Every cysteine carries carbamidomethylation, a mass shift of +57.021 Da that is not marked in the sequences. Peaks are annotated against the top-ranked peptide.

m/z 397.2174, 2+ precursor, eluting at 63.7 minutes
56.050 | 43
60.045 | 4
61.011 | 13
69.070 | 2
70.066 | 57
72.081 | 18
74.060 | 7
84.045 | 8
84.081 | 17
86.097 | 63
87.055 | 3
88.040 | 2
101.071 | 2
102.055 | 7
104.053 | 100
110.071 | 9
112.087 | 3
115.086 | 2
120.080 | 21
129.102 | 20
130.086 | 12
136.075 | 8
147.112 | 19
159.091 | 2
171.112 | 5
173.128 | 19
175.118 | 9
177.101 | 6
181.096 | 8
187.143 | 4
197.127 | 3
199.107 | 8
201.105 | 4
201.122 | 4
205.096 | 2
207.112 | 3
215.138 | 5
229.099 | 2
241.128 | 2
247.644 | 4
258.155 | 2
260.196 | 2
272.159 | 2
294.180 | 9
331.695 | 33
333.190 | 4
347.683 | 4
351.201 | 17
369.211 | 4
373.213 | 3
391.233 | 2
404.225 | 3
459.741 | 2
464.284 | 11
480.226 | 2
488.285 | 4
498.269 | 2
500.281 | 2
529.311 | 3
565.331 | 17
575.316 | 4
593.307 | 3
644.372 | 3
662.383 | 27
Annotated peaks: 147.112 (y1), 294.180 (y2), 351.201 (y3), 464.284 (y4), 565.331 (y5), 662.383 (y6), 331.695 (y6++), 229.099 (b2), 129.102 (y1-H2O), 130.086 (y1-NH3), 333.190 (y3-H2O), 644.372 (y6-H2O), 201.105 (a2), 171.112 (int IG), 177.101 (int GF-CO), 181.096 (int PT-H2O), 187.143 (int TI-CO), 197.127 (int TI-H2O), 199.107 (int PT), 205.096 (int GF), 215.138 (int TI), 272.159 (int TIG), 369.211 (int PTIG), 70.066 (imm(P)), 74.060 (imm(T)), 84.081 (imm(K-NH3)), 86.097 (imm(L/I)), 104.053 (imm(M)), 120.080 (imm(F))
Peptide: MPTIGFK
Match probability: 99%
Mods: none | Chemical formula: C37H60N8O9S | Calculated mass: 792.4204 Da | Mass error: -0.2 ppm | Bonds covered: 6 of 6 | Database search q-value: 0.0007 | Source protein: AHNAK nucleoprotein (AHNAK, A0A671VWS5) | Organism: Sparus aurata | Observed mass: 792.420 Da | Residues whose order the peaks leave open: none

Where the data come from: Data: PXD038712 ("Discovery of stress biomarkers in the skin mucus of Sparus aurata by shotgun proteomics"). Sample species: Sparus aurata. Sample details: material: skin mucus; treatment: hypoxia. Digestion was done with trypsin. What were the spectra measured on? Q Exactive.